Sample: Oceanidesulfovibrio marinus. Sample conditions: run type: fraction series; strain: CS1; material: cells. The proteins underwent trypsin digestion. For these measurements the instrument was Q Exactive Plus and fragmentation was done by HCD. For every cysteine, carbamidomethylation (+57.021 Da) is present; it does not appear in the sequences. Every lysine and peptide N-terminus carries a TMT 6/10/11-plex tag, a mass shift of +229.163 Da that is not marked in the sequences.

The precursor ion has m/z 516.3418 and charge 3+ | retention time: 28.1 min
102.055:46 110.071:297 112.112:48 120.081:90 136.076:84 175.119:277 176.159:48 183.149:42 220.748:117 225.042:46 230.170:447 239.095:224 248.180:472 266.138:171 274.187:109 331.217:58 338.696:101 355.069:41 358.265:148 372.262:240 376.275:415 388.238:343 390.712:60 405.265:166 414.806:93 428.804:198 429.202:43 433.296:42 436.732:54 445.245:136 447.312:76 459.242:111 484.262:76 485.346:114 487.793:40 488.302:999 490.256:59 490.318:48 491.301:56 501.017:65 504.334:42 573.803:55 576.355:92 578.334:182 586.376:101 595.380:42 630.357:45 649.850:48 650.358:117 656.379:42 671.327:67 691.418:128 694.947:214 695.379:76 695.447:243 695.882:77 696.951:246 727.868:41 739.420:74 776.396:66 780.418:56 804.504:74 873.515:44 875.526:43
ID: KGVILSDK, firm
Calculated monoisotopic mass: 1546.0063 Da; Precursor error: -1.7 ppm; Intensity explained: 25%; Cleavages seen: 5 of 7; Precursor neutral mass: 1546.004 Da
Interpreted peaks: y1 (376.275), y2 (491.301), y3 (578.334), y4 (691.418), y5 (804.504), b3(2+) (372.262), b4(2+) (428.804), b5(2+) (485.346), b7(2+) (586.376), y1-H2O (358.265), whole tag (230.170)